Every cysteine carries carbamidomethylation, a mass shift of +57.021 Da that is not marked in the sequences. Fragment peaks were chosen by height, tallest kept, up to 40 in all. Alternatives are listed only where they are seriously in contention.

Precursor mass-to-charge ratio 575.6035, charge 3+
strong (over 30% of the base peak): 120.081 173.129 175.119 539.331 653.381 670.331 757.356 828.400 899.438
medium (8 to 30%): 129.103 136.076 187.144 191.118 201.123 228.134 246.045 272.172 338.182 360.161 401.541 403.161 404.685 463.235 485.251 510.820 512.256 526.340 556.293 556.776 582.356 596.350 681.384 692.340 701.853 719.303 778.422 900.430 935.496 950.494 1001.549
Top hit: QYAGFSTAAASNAFYR (confident)
PTMs: none | Molecular formula: C78H109N21O24 | Calculated mass: 1723.7954 Da | Bonds covered: 7 of 15 | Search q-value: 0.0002 | Protein's organism: Frankia alni | Order taken from the database: Q1-A8, A10-S11
Annotated peaks:
120.081	F immonium
136.076	Y immonium
175.119	y1+
338.182	y2+
403.161	b4-NH3+
485.251	y3+
556.293	y4+
670.331	y5+
828.400	y7+
899.438	y8+

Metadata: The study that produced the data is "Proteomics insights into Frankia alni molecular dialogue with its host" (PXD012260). Taxon: Frankia alni ACN14a. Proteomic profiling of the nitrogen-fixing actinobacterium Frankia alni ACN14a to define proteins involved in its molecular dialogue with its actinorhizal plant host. Recorded for this sample: strain: ACN14a. For digestion, trypsin was used. Instrument used: Q Exactive.